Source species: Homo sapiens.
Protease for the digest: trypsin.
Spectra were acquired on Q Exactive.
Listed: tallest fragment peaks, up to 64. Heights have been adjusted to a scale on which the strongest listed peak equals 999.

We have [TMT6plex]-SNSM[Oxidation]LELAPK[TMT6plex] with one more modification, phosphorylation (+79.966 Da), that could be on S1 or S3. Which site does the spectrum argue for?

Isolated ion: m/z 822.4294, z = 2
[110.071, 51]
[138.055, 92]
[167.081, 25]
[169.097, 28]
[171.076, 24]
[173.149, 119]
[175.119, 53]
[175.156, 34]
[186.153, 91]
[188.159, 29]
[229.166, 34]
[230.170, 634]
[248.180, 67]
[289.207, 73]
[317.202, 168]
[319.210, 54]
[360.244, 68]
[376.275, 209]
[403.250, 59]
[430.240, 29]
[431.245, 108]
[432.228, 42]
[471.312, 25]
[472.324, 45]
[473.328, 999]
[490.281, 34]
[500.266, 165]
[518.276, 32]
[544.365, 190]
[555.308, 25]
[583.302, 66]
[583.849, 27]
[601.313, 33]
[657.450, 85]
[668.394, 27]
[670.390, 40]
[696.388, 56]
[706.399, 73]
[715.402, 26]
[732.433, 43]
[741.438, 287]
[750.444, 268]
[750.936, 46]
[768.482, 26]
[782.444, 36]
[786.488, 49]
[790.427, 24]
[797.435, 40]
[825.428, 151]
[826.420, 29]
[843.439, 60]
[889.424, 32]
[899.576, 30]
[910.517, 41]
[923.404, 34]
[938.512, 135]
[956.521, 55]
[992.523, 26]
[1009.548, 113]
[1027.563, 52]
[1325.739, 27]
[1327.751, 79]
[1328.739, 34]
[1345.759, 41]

Site: S3. Peptide: [TMT6plex]-SNS[Phospho]M[Oxidation]LELAPK[TMT6plex]. The fragment evidence, b1 at 317.202 and b2 at 431.245, agrees with S3 but not with S1.

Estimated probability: 99%
Fragment matches:
- cleaved tag, 230.170
- a1, 289.207
- b1, 317.202
- y1, 376.275
- a2, 403.250
- b2, 431.245
- y2, 473.328
- b3-H3PO4, 500.266
- y3, 544.365
- y4, 657.450
- y5-H2O, 768.482
- y5, 786.488
- precursor-CH4SO^2, 790.427
- b6-H3PO4, 889.424
- y6, 899.576
- b6-CH4SO, 923.404